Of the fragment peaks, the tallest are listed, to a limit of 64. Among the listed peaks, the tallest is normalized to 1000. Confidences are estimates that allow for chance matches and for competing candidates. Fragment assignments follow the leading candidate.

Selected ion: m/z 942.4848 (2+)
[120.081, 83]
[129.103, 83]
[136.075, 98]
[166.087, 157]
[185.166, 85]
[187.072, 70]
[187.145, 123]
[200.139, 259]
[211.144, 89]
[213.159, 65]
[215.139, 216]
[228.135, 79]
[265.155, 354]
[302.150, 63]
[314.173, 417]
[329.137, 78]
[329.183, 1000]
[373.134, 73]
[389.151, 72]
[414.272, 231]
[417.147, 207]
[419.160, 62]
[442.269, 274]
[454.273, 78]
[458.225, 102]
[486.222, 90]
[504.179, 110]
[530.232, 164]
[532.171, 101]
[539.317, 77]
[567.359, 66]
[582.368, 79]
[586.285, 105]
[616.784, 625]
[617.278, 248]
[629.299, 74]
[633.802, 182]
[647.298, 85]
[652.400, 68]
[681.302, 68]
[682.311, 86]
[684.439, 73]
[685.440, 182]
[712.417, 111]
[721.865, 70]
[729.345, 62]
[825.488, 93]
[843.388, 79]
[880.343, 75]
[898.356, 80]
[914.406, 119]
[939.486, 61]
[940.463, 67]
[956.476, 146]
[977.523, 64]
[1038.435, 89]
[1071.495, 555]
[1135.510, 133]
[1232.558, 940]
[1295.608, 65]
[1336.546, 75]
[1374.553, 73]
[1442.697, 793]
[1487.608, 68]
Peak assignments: {"1135.510": "y10", "1232.558": "y11", "616.784": "y11++", "1442.697": "y13", "215.139": "b2", "329.183": "b3", "442.269": "b4", "539.317": "b5", "652.400": "b6", "187.145": "a2", "414.272": "a4", "200.139": "int(IN-CO)", "211.144": "int(IP)", "228.135": "int(IN)", "120.081": "Imm-F", "136.075": "Imm-Y"}
Top hit: TINIPLPPGLGDETFHY (0.90)
Modified residues: none
Calculated monoisotopic mass: 1882.9465 Da
Intensity explained: 47%
Bonds covered: 6 of 16
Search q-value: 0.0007
Measured neutral mass: 1882.955 Da
Stretches of unproven order: T1-I2, P8-Y17

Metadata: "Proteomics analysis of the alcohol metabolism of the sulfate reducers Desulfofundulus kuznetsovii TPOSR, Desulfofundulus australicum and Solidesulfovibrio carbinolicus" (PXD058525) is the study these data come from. Sample conditions: organism: Desulfofundulus kuznetsovii; strain: TPOSR; material: cells; genotype: wild type; treatment: electron donor: butanol; dose: 5 mM; medium: sulfate basal medium with cobalt and vitamin B12; time: mid-exponential phase; setting: 55 °C. The proteins were cleaved with trypsin. Setup: Orbitrap Exploris 480, HCD.